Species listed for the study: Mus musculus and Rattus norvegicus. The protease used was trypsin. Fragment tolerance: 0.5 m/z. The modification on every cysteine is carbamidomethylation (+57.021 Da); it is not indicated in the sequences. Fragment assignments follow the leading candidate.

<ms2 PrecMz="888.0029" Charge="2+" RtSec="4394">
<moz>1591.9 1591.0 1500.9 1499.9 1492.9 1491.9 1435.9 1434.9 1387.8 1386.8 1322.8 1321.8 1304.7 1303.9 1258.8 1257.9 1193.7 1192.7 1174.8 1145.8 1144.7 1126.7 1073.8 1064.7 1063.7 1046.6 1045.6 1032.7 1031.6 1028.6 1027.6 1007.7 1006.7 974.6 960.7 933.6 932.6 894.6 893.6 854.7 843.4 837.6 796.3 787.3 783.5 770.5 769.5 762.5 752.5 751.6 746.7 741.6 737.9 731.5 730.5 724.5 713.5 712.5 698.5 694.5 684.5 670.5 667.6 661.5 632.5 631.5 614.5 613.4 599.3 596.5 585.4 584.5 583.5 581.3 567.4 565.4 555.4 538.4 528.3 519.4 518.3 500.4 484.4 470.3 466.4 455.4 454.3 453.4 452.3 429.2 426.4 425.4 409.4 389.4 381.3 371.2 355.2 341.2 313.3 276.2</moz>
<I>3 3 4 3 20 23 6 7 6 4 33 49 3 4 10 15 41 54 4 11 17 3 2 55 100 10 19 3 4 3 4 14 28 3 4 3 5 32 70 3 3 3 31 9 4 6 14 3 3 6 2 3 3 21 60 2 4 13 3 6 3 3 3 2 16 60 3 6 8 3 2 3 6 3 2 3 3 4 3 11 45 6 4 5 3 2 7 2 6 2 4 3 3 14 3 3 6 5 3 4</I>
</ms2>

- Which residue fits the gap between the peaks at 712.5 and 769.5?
  A difference of 57.0 is observed; it matches glycine (G), residue mass 57.0.

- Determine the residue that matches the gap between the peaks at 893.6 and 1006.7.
  The step is 113.1; leucine or isoleucine (L/I) has residue mass 113.1 and matches it.

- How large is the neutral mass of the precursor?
  In daltons, 1773.991, from (m/z − 1.00728) × 2.

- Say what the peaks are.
  276.2,y2 +TR
389.4,y3 +L
518.3,y4 +E
631.5,y5 +I
730.5,y6 +V
893.6,y7 +Y
1006.7,y8 +L
1063.7,y9 +G
1192.7,y10 +E
1321.8,y11 +E
661.5,y11^2
1434.9,y12 +L
1491.9,y13 +G
1591.0,y14 +V
796.3,y14^2
341.2,b4
454.3,b5 +L
583.5,b6 +E
712.5,b7 +E
769.5,b8 +G
1045.6,b10 +LY
1144.7,b11 +V
1257.9,b12 +I
1386.8,b13 +E
1499.9,b14 +L
371.2,y3-H2O
500.4,y4-H2O
613.4,y5-H2O
1174.8,y10-H2O
565.4,b6-H2O
694.5,b7-H2O
751.6,b8-H2O
1027.6,b10-H2O
1126.7,b11-H2O
313.3,a4
426.4,a5
555.4,a6
684.5,a7
455.4,b5 M+1
519.4,y4 M+1
584.5,b6 M+1
632.5,y5 M+1
731.5,y6 M+1
752.5,b8-H2O M+1
770.5,b8 M+1
894.6,y7 M+1
1007.7,y8 M+1
1064.7,y9 M+1
1145.8,b11 M+1
1193.7,y10 M+1
1258.8,b12 M+1
1322.8,y11 M+1
1435.9,y12 M+1
1492.9,y13 M+1
1591.9,y14 M+1

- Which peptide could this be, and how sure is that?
  IAVGLEEGLYVIELTR
Posterior probability: 99%

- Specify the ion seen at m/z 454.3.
  The ion b5 accounts for m/z 454.3: the first 5 residues (IAVGL), charge 1+.

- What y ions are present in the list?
  y2, y3, y4, y5, y6, y7, y8, y9, y10, y11, y12, y13 and y14.